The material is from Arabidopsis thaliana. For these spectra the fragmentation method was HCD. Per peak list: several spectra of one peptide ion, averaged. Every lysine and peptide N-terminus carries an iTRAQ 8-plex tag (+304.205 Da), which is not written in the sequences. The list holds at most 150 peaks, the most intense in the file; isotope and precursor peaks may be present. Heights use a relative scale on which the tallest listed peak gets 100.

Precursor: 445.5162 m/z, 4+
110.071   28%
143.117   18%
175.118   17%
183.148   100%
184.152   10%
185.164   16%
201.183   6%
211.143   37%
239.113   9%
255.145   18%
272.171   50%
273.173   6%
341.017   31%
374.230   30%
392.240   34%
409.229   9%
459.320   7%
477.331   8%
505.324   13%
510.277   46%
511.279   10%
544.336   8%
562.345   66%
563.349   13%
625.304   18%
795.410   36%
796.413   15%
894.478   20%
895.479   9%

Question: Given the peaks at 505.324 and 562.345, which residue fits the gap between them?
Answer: With a residue mass of 57.021, glycine (G) matches the gap of 57.021.

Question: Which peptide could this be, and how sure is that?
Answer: SLGIPLVGLDTHPR (confidence 99%)

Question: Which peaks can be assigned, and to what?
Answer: 110.071 Imm-H; 175.118 y1+; 183.148 int(IP-CO); 184.152 int(IP-CO) isotope; 211.143 int(IP); 239.113 int(TH); 255.145 y2-NH3+; 272.171 y2+; 273.173 y2+ isotope; 392.240 b1+; 409.229 y3+; 477.331 a2+; 505.324 b2+; 510.277 y4+; 511.279 y4+ isotope; 544.336 b3-H2O+; 562.345 b3+; 563.349 b3+ isotope; 625.304 y5+; 795.410 y7+; 796.413 y7+ isotope; 894.478 y8+; 895.479 y8+ isotope

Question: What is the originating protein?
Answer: Probable ribose-5-phosphate isomerase 3, chloroplastic (RPI3, Q9S726), residues 108 to 121.

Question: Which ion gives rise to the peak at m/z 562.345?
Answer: The ion at m/z 562.345 is b3+, corresponding to the first 3 residues (SLG), charge 1+.

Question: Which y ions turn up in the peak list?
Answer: y1, y2, y3, y4, y5, y7 and y8.